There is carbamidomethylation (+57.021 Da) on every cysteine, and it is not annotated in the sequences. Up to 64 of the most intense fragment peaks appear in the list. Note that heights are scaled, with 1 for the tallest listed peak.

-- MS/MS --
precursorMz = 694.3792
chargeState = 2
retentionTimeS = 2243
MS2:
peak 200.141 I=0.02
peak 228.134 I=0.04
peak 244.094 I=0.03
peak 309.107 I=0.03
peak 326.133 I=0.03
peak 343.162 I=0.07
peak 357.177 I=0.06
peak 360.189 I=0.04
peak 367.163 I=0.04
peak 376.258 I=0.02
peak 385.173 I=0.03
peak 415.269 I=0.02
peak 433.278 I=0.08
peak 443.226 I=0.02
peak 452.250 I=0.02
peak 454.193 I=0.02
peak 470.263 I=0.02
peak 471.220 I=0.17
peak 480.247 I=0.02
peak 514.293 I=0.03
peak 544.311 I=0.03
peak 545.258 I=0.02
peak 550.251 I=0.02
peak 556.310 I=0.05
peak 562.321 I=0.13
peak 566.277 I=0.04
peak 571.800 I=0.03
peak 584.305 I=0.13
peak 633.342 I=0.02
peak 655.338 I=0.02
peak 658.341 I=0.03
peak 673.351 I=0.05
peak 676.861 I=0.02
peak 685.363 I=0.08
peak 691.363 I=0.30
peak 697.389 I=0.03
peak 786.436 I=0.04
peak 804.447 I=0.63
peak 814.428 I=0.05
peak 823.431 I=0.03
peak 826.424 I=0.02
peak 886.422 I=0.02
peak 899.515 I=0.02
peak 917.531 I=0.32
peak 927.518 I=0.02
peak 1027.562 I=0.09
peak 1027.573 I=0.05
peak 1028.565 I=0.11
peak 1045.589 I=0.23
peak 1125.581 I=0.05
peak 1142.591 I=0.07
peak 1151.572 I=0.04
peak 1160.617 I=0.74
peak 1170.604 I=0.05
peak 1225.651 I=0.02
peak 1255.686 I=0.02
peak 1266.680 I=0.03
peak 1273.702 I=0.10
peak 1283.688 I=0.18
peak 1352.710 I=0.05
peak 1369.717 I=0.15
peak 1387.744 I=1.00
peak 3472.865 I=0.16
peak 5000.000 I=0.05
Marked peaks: y(3) = 376.258 | y(4) = 433.278 | y(5) = 562.321 | y(6) = 691.363 | y(7) = 804.447 | y(8) = 917.531 | y(9) = 1045.589 | y(10) = 1160.617 | y(11) = 1273.702 | b(2) = 228.134 | b(3) = 343.162 | b(4) = 471.220 | b(5) = 584.305 | b(6) = 697.389 | b(7) = 826.424 | y(4)-H2O = 415.269 | y(5)-H2O = 544.311 | y(6)-H2O = 673.351 | y(7)-H2O = 786.436 | y(8)-H2O = 899.515 | y(9)-H2O = 1027.573 | y(9)-NH3 = 1028.565 | y(9)-H2O²⁺ = 514.293 | y(11)-H2O = 1255.686 | b(3)-NH3 = 326.133 | b(4)-NH3 = 454.193 | a(2) = 200.141 | a(4) = 443.226 | a(5) = 556.310 | p = 1387.744 | DQ internal = 244.094 | IDQ internal = 357.177 | IDQI internal = 470.263
Assignment: NIDQIIEEGTKK
Est. probability: 99%
Lower-ranked matches: none found
Calculated monoisotopic mass: 1386.7355 Da
Precursor error: +6.0 ppm
Matched intensity: 76%
Source protein: Large ribosomal subunit protein P2 (EDS130_LOCUS9640, A0A816EM27)
Position in protein: 50-61
Observed mass: 1386.744 Da

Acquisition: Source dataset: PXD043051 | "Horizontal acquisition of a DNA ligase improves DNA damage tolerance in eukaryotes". Organism of origin: Adineta vaga. Digestion of the proteins employed trypsin. Source instrument: timsTOF Pro.